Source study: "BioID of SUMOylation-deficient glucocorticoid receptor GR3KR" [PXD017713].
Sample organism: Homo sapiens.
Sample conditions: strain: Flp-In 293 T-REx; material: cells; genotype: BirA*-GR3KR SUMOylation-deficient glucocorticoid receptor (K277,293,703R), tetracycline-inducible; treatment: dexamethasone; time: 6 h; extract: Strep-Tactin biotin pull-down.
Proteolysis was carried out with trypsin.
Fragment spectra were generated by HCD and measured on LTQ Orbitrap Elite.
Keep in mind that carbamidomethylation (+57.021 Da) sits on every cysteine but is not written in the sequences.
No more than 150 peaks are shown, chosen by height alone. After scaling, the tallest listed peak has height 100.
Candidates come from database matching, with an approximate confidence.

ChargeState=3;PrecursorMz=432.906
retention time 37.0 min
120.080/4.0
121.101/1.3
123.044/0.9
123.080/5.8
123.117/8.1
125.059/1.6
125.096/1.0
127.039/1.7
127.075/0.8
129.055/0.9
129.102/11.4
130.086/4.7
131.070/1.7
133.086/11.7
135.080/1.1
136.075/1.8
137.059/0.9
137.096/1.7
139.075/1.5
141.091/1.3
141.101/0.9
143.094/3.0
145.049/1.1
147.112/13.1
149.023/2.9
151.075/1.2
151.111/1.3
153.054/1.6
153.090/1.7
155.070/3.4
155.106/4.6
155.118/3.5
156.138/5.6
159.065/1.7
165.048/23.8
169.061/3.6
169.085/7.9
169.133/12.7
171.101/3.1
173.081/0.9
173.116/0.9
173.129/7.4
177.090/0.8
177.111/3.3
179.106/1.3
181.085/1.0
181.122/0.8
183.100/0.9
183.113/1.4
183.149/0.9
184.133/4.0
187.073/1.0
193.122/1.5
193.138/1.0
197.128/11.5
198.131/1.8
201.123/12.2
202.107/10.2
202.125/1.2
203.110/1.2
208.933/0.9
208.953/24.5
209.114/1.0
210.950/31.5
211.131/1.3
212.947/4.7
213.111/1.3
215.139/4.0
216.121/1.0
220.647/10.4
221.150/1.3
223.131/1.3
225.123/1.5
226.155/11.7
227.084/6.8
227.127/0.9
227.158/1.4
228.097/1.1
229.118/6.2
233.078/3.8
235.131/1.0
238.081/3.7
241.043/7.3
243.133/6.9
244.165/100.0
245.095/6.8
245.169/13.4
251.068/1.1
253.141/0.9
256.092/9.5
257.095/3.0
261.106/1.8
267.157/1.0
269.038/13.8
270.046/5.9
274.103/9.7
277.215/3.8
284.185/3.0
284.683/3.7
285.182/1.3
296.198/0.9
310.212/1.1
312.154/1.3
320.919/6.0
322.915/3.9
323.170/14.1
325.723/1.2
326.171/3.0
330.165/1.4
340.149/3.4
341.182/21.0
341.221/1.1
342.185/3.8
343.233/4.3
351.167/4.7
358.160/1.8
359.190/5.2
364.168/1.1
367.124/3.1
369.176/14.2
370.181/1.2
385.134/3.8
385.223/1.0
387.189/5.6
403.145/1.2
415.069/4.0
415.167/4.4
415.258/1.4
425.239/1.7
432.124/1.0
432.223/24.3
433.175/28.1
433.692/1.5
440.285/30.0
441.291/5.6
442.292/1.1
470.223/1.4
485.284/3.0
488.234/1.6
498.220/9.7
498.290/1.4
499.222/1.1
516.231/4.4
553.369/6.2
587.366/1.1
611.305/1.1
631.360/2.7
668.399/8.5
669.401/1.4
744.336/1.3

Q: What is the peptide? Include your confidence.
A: EGSIEIDIPVPK
Reliability: 99%
Could also be: none

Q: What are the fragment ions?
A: [(147.112, "y1"), (244.165, "y2"), (343.233, "y3"), (440.285, "y4"), (220.647, "y4(2+)"), (553.369, "y5"), (668.399, "y6"), (187.073, "b2"), (274.103, "b3"), (387.189, "b4"), (516.231, "b5"), (744.336, "b7"), (129.102, "y1-H2O"), (130.086, "y1-NH3"), (226.155, "y2-H2O"), (169.061, "b2-H2O"), (256.092, "b3-H2O"), (369.176, "b4-H2O"), (498.220, "b5-H2O"), (611.305, "b6-H2O"), (359.190, "a4"), (488.234, "a5"), (310.212, "int IPV"), (312.154, "int SIE-H2O"), (326.171, "int DIP"), (330.165, "int SIE"), (340.149, "int EID-H2O"), (358.160, "int EID"), (425.239, "int DIPV"), (221.150, "y4(2+) 13C"), (227.158, "y2-H2O 13C"), (245.169, "y2 13C"), (257.095, "b3-H2O 13C"), (370.181, "b4-H2O 13C"), (441.291, "y4 13C"), (442.292, "y4 13C2"), (499.222, "b5-H2O 13C"), (669.401, "y6 13C")]